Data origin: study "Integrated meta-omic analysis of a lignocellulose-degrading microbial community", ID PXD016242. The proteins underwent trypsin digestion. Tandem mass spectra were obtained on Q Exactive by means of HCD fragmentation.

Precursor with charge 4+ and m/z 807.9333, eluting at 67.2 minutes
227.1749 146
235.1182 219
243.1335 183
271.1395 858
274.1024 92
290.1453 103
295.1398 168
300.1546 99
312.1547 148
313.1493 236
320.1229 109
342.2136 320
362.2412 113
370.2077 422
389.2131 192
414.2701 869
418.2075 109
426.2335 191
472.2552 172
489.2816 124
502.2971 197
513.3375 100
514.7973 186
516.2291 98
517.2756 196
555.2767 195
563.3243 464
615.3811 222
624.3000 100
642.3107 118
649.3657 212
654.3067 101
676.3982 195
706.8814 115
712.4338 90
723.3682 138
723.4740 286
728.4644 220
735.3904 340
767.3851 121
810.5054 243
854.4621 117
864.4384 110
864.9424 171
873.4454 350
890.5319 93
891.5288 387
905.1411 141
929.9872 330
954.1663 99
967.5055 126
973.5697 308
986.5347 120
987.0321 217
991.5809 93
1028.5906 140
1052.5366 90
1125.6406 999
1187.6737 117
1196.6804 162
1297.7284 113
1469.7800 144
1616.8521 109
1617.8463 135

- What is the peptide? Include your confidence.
  GVNVFPSQIESVLLEFGDTAPHYLLIVDR
Assignment confidence: 0.90

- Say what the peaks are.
  - 227.1749: int(LL)
- 235.1182: int(PH)
- 243.1335: int(IE)
- 271.1395: b3
- 274.1024: int(GDT)
- 290.1453: y2
- 295.1398: int(PSQ-H2O)
- 313.1493: int(PSQ)
- 320.1229: int(FGD)
- 342.2136: a4
- 370.2077: b4
- 389.2131: y3
- 426.2335: int(PSQI)
- 489.2816: a5
- 502.2971: y4
- 514.7973: y8++
- 517.2756: b5
- 555.2767: int(PSQIE)
- 563.3243: y9++
- 615.3811: y5
- 642.3107: int(PSQIES)
- 649.3657: y11++
- 706.8814: y12++
- 728.4644: y6
- 735.3904: y13++
- 864.4384: y15-H2O++
- 864.9424: y15-H2O++ isotope
- 873.4454: y15++
- 891.5288: y7
- 929.9872: y16++
- 986.5347: y17++
- 987.0321: y17++ isotope
- 1028.5906: y8
- 1125.6406: y9
- 1196.6804: y10
- 1297.7284: y11
- 1469.7800: y13
- 1616.8521: y14
- 1617.8463: y14 isotope

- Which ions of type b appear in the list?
  b3, b4 and b5.